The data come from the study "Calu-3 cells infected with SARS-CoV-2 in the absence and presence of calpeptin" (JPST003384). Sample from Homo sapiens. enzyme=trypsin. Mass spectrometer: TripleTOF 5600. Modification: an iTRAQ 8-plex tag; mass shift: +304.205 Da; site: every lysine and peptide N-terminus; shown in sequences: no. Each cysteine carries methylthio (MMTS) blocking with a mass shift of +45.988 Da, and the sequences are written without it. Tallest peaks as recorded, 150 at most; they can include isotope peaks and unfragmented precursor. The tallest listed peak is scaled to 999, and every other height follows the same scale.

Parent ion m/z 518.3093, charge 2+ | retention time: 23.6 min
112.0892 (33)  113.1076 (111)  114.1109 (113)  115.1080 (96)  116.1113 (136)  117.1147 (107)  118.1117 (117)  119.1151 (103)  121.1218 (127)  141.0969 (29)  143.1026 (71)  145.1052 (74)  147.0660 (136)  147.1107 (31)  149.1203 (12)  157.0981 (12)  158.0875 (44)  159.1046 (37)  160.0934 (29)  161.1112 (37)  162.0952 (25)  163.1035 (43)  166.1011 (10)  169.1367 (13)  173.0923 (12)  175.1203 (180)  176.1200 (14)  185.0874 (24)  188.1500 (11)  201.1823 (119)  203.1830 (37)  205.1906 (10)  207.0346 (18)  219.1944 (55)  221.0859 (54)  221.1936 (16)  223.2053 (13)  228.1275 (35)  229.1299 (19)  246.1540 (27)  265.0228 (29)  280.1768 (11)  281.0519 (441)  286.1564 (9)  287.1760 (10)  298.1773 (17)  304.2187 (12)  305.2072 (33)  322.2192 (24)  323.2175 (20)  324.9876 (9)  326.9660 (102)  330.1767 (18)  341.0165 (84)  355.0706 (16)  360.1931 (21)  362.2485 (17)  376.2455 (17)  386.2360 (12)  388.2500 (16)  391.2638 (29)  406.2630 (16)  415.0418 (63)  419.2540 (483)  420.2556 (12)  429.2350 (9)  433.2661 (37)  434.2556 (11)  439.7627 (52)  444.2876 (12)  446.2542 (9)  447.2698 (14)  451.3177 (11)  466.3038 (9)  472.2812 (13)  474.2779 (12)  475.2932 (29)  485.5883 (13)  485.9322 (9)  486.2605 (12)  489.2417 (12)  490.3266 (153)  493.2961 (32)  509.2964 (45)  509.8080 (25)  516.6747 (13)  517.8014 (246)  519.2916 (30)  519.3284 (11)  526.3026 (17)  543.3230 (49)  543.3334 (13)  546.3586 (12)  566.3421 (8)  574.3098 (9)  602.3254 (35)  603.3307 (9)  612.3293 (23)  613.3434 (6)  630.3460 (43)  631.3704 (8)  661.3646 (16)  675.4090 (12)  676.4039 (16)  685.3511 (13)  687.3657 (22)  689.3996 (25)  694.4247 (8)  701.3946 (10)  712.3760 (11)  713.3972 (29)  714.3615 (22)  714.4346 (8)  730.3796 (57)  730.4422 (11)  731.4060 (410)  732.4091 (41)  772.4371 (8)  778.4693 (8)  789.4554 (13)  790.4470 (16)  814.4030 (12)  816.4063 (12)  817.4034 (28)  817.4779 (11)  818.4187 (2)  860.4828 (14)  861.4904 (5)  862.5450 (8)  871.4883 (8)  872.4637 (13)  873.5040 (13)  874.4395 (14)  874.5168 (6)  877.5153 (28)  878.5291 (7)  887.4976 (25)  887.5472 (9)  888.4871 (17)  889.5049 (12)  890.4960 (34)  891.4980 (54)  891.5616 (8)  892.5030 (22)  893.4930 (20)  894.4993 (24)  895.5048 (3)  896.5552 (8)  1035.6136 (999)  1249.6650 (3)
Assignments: [(175.12, "y1 +R"), (246.15, "y2 +A"), (543.32, "y5 +PVT"), (630.35, "y6 +S"), (406.26, "b1 +T"), (493.30, "b2 +S"), (689.40, "b4 +PV"), (790.45, "b5 +T"), (330.18, "y3-NH3"), (526.30, "y5-NH3"), (772.44, "b5-H2O"), (509.30, "precursor-H2O 2+"), (113.11, "reporter ion"), (114.11, "reporter ion"), (115.11, "reporter ion"), (116.11, "reporter ion"), (117.11, "reporter ion"), (118.11, "reporter ion"), (119.12, "reporter ion"), (121.12, "reporter ion")]
Sequence: TSPVTAR
Reliability: 0.85
Next best: nothing close
Mods: only the fixed ones | Bond coverage: 5 of 6 | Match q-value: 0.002 | Protein: DNA replication licensing factor MCM3 (MCM3, P25205) | Species: Homo sapiens | Precursor neutral mass: 1034.604 Da | Stretches of unproven order: P3-V4